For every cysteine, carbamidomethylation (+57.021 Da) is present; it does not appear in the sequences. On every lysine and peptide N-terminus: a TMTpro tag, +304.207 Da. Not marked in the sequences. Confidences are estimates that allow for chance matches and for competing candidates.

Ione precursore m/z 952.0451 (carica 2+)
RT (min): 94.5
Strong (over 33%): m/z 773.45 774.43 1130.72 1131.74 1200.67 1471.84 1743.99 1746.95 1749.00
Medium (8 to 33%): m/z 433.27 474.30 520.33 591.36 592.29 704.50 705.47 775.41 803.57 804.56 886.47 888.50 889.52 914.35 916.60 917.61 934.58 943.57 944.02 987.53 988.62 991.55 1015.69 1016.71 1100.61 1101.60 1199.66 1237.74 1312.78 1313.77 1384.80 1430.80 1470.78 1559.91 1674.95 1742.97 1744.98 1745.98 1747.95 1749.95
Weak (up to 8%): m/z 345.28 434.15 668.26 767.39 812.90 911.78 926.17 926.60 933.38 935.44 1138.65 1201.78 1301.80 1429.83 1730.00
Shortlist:
- QSAIVLVDGLEEGLR: medium
- QSAIVLVDGIEEGLR: very low
The I/L forms fit the peaks equally well.
Interpreted peaks (best match):
| m/z | ion |
|---|---|
| 345.28 | y3 |
| 474.30 | y4 |
| 773.45 | y7 |
| 888.50 | y8 |
| 987.53 | y9 |
| 1100.61 | y10 |
| 1199.66 | y11 |
| 1312.78 | y12 |
| 1470.78 | y14 |
| 433.27 | b1 |
| 520.33 | b2 |
| 591.36 | b3 |
| 704.50 | b4 |
| 803.57 | b5 |
| 916.60 | b6 |
| 1015.69 | b7 |
| 1130.72 | b8 |
| 1429.83 | b11 |
| 944.02 | precursor-NH3(2+) |
| 434.15 | b1 iso1 |
| 592.29 | b3 iso1 |
| 705.47 | b4 iso1 |
| 804.56 | b5 iso1 |

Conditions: Source species: Streptomyces formicae. Recorded for this sample: material: whole-cell biomass; medium: SFM agar; time: 5 days growth. The peptides come from proteins digested with trypsin. Instrument = Orbitrap Eclipse; fragmentation = CID. Fragment m/z values are accurate only to about 0.5.